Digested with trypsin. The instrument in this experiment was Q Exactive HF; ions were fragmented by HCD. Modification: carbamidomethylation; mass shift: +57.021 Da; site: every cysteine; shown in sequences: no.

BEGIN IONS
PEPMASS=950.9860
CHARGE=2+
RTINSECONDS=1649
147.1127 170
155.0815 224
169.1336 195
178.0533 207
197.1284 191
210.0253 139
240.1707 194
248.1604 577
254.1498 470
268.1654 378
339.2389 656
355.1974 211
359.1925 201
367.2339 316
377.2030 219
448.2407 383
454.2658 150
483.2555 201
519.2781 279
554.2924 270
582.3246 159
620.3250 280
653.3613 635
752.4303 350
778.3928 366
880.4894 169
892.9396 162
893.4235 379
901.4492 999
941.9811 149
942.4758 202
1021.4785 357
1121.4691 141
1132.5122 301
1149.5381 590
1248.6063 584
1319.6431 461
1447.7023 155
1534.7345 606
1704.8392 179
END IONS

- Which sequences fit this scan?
  VPGISQAVQQDSATAAETK
ID confidence: confident

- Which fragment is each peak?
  {"y(1)": 147.11, "internal-PG": 155.08, "a(2)": 169.13, "b(2)": 197.13, "y(2)": 248.16, "b(3)": 254.15, "internal-PGI": 268.17, "a(4)": 339.24, "internal-PGIS": 355.20, "y(3)-H2O": 359.19, "b(4)": 367.23, "y(3)": 377.20, "y(4)": 448.24, "b(5)": 454.27, "internal-PGISQ": 483.26, "y(5)": 519.28, "internal-PGISQA": 554.29, "b(6)": 582.32, "y(6)": 620.33, "b(7)": 653.36, "b(8)": 752.43, "y(8)": 778.39, "b(9)": 880.49, "y(18)-NH3++": 892.94, "y(9)": 893.42, "y(18)++": 901.45, "parent-H2O++": 941.98, "parent-NH3++": 942.48, "y(10)": 1021.48, "y(11)-NH3": 1132.51, "y(11)": 1149.54, "y(12)": 1248.61, "y(13)": 1319.64, "y(14)": 1447.70, "y(15)": 1534.73, "y(17)": 1704.84}

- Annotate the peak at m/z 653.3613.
  The ion observed at m/z 653.3613 is b(7). It represents the first 7 residues (VPGISQA), charge 1+.

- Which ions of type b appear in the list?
  b2, b3, b4, b5, b6, b7, b8 and b9.

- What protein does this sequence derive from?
  NACHT, LRR and PYD domains-containing protein 5 (NLRP5, P59047), residues 168 to 186.